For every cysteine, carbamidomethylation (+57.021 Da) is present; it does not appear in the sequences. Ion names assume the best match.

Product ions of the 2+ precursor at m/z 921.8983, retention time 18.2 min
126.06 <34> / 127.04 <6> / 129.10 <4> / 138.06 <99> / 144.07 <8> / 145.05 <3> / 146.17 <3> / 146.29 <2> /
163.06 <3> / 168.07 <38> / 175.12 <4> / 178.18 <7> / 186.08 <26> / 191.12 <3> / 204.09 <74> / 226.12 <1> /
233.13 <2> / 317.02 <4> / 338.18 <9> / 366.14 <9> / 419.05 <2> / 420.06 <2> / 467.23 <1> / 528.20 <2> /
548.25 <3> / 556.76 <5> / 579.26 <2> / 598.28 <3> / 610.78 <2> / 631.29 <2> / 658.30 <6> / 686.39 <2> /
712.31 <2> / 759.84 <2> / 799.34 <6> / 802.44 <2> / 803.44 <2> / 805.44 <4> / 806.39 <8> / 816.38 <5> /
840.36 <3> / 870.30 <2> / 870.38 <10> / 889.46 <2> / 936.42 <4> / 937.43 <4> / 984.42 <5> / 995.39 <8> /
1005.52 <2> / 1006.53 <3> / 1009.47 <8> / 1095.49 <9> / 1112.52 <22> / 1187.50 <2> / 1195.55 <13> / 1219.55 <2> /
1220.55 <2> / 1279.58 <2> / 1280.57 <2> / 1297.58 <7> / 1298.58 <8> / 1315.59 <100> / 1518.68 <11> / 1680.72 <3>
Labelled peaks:
* 175.12 = y1 +R
* 338.18 = y2 +Y
* 467.23 = y3 +E
* 712.31 = y5 +NM
* 799.34 = y6 +S
* 870.38 = y7 +A
* 984.42 = y8 +N
* 226.12 = b2-NH3
* 138.06 = ox HexNAc fragment
* 144.07 = ox HexNAc fragment
* 168.07 = ox HexNAc-2H2O
* 186.08 = ox HexNAc-H2O
* 204.09 = ox HexNAc
* 366.14 = ox HexHexNAc
* 528.20 = ox Hex2HexNAc
* 556.76 = Y0 2+
* 658.30 = Y1 2+
* 759.84 = Y2 2+
* 1112.52 = Y0
* 1315.59 = Y1
* 1518.68 = Y2
* 1680.72 = Y3
Candidate: KN[Glycan:HexNAc2Hex2]ASNMEYR
Match probability: 90%
PTMs: an N-glycan of composition HexNAc2Hex2 on N2 | Intensity explained: 70% | Residues whose order the peaks leave open: N5-M6

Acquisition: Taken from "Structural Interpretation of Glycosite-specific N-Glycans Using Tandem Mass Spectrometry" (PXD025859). Recorded for this sample: organism: Mus musculus; material: brain; treatment: untreated; extract: MAX glycopeptide enrichment. The protease here was trypsin. Spectra were recorded on Orbitrap Fusion Lumos using HCD fragmentation.